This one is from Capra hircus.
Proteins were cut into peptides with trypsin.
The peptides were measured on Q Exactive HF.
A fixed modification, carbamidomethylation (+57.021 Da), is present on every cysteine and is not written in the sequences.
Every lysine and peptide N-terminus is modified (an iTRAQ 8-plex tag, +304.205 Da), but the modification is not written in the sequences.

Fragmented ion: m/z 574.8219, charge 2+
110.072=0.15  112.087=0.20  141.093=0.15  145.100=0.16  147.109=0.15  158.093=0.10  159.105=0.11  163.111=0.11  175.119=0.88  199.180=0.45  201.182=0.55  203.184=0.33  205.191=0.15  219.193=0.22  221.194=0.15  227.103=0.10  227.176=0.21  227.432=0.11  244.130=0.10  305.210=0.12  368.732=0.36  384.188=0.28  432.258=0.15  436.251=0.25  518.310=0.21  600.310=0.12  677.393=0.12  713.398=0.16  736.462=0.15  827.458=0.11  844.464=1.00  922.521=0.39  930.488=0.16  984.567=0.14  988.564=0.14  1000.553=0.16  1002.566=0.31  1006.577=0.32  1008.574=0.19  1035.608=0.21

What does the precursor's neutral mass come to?
1147.629 Da, where the mass equals 2 times (m/z − 1.00728).

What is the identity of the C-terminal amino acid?
Arginine [R].

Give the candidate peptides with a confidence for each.
MLQAPER, high, 95%

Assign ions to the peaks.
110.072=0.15 [?]  112.087=0.20 [Imm-R-NH3]  141.093=0.15 [?]  145.100=0.16 [?]  147.109=0.15 [?]  158.093=0.10 [y1-NH3]  159.105=0.11 [?]  163.111=0.11 [?]  175.119=0.88 [y1]  199.180=0.45 [?]  201.182=0.55 [?]  203.184=0.33 [?]  205.191=0.15 [?]  219.193=0.22 [?]  221.194=0.15 [?]  227.103=0.10 [?]  227.176=0.21 [?]  227.432=0.11 [?]  244.130=0.10 [?]  305.210=0.12 [?]  368.732=0.36 [?]  384.188=0.28 [y3-NH3]  432.258=0.15 [?]  436.251=0.25 [b1]  518.310=0.21 [?]  600.310=0.12 [y5]  677.393=0.12 [b3]  713.398=0.16 [y6]  736.462=0.15 [?]  827.458=0.11 [?]  844.464=1.00 [?]  922.521=0.39 [?]  930.488=0.16 [?]  984.567=0.14 [?]  988.564=0.14 [?]  1000.553=0.16 [?]  1002.566=0.31 [?]  1006.577=0.32 [?]  1008.574=0.19 [?]  1035.608=0.21 [?]

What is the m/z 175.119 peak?
The ion y1 accounts for m/z 175.119: the last residue (R), charge 1+.

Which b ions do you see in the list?
b1 and b3.

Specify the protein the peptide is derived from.
Nucleoside diphosphate kinase (A0A8C2R8Z1), residues 131 to 137; it is shared, with other genes numbering 1.